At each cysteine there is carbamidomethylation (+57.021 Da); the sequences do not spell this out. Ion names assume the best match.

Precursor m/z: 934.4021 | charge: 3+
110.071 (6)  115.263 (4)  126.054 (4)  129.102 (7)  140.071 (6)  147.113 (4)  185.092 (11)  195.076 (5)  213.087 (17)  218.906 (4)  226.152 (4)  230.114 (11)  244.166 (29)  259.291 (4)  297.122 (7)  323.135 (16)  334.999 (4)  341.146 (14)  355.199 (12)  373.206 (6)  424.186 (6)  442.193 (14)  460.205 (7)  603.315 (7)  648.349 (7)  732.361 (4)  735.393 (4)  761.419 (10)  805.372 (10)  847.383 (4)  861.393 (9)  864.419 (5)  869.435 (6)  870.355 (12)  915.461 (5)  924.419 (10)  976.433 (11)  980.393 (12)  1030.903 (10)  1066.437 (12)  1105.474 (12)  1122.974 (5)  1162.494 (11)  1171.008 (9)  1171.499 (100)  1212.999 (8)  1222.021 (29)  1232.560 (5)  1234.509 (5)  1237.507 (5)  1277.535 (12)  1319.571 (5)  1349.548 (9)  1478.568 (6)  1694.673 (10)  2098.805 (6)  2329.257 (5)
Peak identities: immonium H = 110.071 | y1-H2O = 129.102 | y1 = 147.113 | b2-H2O = 213.087 | internal-TQ = 230.114 | y2 = 244.166 | b3-H2O = 341.146 | y3-H2O = 355.199 | y3 = 373.206 | b4-H2O = 442.193 | b4 = 460.205 | y5 = 603.315 | internal-PLATHQ = 648.349 | y6 = 732.361 | y7 = 861.393 | y8 = 976.433 | y16^2 = 980.393 | y17^2 = 1030.903 | y18^2 = 1066.437 | y9 = 1105.474 | y19^2 = 1122.974 | y20-H2O^2 = 1162.494 | y20^2 = 1171.499 | y21-H2O^2 = 1212.999 | y21^2 = 1222.021 | y10 = 1234.509 | y22-NH3^2 = 1277.535 | y11 = 1349.548 | y12 = 1478.568 | y14 = 1694.673
First choice: ETQTPLATHQSEEDEEDEEMVEPK
How sure: 0.99
Alternative assignments: n/a
Modifications: none
Formula: C114H177N29O51S
Precursor mass error: -0.9 ppm
Cleavages seen: 18 of 23
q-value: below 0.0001
Protein: Cytoplasmic dynein 1 intermediate chain 1 (Dync1i1, O88485)
Species: Mus musculus
Measured neutral mass: 2800.184 Da

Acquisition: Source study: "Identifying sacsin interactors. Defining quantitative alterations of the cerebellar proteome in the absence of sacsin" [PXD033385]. Organisms in this study: Homo sapiens and Mus musculus. Recorded for this sample: strain: C57BL/6; material: cerebellum; genotype: Sacs knockout; extract: whole tissue lysate (8 M urea); method: Orbitrap Exploris 480. Digestion of the proteins employed trypsin. Fragmentation | HCD.